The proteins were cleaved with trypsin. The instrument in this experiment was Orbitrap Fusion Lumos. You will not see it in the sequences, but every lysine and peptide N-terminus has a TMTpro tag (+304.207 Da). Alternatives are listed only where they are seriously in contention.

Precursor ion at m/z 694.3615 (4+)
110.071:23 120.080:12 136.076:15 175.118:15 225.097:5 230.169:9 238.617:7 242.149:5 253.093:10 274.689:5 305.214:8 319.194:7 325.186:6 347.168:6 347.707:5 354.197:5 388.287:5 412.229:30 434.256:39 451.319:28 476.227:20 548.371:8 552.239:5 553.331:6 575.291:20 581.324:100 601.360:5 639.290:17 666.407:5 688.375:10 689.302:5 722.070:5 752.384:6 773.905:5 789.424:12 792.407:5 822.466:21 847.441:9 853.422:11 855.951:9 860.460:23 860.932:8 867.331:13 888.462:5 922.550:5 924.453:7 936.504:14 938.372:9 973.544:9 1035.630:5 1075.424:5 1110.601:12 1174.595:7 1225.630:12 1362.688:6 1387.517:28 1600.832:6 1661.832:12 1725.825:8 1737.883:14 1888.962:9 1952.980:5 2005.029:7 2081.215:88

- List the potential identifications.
  EFLQNLDALHDHLATIYPGM[Oxidation]R (prob. 99%)

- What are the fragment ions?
  110.07: Imm-H, 120.08: Imm-F, 136.08: Imm-Y, 175.12: y1, 225.10: internal HD-CO, 238.62: y4^2+, 242.15: internal LQ, 253.09: internal HD, 305.21: tag ion, 412.23: y4-CH4SO, 434.26: b1, 476.23: y4, 553.33: a2, 575.29: y5-CH4SO, 581.32: b2, 639.29: y5, 666.41: a3, 688.38: y6-CH4SO, 789.42: y7-CH4SO, 792.41: b11-NH3^2+, 822.47: b4, 853.42: y7, 860.46: y8-CH4SO, 860.93: b12-NH3^2+, 924.45: y8, 936.50: b5, 973.54: y9-CH4SO, 1110.60: y10-CH4SO, 1174.60: y10, 1225.63: y11-CH4SO, 1362.69: y12-CH4SO, 1600.83: b11, 1661.83: y15-CH4SO, 1725.83: y15, 1737.88: b12, 1888.96: y17-CH4SO, 2005.03: b15-H2O

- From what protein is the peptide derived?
  Guanylate cyclase soluble subunit beta-1 (Gucy1b1, O54865), residues 96 to 116.

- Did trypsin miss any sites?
  None present.

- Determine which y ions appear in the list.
  y1, y4, y5, y7, y8, y10 and y15.

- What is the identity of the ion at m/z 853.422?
  The signal at m/z 853.422 corresponds to y7, namely the last 7 residues (TIYPGMR), charge 1+.